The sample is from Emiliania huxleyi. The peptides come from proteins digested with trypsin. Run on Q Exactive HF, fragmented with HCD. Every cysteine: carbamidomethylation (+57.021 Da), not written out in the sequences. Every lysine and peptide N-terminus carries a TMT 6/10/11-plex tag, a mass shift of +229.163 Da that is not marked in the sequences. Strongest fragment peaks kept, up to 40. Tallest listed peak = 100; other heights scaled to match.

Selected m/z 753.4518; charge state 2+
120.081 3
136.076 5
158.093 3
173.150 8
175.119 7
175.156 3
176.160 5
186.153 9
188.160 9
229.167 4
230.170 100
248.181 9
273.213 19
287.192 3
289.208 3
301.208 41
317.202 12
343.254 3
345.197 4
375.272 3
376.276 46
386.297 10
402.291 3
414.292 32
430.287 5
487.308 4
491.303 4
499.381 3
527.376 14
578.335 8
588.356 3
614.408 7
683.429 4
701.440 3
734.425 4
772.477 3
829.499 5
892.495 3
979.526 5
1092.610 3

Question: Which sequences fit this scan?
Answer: ALLSSAGVSDK 0.99

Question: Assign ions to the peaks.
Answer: {"y1": 376.276, "y2": 491.303, "y3": 578.335, "y5": 734.425, "y7": 892.495, "y8": 979.526, "y9": 1092.610, "b1": 301.208, "b2": 414.292, "b3": 527.376, "b4": 614.408, "b5": 701.440, "b6": 772.477, "b7": 829.499, "b5-H2O": 683.429, "a1": 273.213, "a2": 386.297, "a3": 499.381, "cleaved tag": 230.170}